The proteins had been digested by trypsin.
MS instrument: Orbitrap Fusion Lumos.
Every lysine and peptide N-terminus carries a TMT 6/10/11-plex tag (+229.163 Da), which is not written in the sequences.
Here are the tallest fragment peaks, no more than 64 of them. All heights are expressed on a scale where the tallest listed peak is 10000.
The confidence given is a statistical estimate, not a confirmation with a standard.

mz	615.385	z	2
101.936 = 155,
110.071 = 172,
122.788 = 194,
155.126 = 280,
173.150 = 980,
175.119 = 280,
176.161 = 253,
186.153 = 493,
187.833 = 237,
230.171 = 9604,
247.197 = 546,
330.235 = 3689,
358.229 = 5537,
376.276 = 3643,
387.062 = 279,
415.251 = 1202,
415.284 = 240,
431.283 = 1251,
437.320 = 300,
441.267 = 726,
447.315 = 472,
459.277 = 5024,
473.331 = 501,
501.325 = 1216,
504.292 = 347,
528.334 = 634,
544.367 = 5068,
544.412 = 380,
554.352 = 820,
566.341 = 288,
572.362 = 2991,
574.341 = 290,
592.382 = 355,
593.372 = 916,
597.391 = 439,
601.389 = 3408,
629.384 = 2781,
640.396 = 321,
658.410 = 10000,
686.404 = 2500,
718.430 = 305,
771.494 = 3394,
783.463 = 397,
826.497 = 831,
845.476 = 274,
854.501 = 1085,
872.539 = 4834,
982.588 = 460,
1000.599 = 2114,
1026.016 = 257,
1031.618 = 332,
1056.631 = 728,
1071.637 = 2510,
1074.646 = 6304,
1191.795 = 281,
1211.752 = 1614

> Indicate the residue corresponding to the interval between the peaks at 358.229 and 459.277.
The two peaks differ by 101.048; this matches threonine (T), residue mass 101.048.

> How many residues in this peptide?
8 residues in total.

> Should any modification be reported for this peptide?
None.

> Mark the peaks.
ion	m/z
cleaved tag	230.171
a1	330.235
b1	358.229
y1	376.276
a2	431.283
b2-H2O	441.267
y2	447.315
b2	459.277
y3	544.367
b3-H2O	554.352
b3	572.362
y4	601.389
b4	629.384
y5	658.410
b5	686.404
y6	771.494
b6	783.463
a7	826.497
b7	854.501
y7	872.539

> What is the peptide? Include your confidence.
QTIGGPAK (confident, 99%)

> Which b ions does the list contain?
b1, b2, b3, b4, b5, b6 and b7.

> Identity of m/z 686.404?
The identity of the m/z 686.404 peak is b5: the first 5 residues (QTIGG), charge 1+.

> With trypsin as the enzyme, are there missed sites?
Missed sites: 0.